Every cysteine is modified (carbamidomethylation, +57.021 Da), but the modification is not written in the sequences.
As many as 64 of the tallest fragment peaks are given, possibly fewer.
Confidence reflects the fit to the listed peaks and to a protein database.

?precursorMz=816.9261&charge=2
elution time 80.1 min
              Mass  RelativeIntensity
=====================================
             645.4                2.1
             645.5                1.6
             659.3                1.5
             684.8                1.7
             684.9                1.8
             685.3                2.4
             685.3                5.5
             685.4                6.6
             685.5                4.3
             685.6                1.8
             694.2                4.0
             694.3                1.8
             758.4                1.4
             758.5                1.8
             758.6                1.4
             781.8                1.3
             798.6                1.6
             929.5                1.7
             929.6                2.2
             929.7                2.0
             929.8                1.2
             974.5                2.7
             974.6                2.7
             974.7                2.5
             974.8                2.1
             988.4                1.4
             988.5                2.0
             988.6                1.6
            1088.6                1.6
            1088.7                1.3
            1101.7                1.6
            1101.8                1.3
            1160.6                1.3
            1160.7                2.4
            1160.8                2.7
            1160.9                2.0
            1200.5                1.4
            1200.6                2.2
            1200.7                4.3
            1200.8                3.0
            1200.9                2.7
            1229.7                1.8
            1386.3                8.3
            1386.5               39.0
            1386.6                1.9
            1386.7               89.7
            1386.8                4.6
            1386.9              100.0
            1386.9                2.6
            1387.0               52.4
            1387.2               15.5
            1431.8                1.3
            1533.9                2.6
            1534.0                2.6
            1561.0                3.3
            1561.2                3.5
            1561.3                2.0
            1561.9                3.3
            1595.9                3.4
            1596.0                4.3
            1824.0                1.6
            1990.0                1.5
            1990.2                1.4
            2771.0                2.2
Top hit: VFPEGESEIIQSVAK
Confidence: confident, 99%
Mods: none; Precursor error: -1.8 ppm; Share of listed intensity explained: 27%; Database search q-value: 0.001; From protein: Phosphate acetyltransferase (pta, A0AAE2EHK1); Protein positions: 21-35; Precursor neutral mass: 1631.838 Da; Cleavage: one end was not made by the enzyme
Peaks accounted for: y6 (645.4), b6 (659.3), y13++ (694.2), y9 (974.5), b9 (988.5), b10 (1101.7), y11 (1160.8), b11 (1229.7), y13 (1386.9), y14 (1533.9)

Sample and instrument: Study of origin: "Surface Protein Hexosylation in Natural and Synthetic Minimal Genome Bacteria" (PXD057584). The study's record names Mycoplasmoides genitalium G37 and Mycoplasma mycoides subsp. capri str. GM12. Experimental condition: strain: JCVI-Syn3A; material: membrane-enriched cell fraction; genotype: synthetic minimal genome; medium: SP4 medium with 3 mg/mL maltose; time: stationary phase; extract: trypsin/Lys-C digest, C18 cleanup. Proteins were digested with trypsin. Instrument of acquisition: LTQ Orbitrap Velos Pro. Fragments were measured at unit resolution, so match them within 0.5 m/z.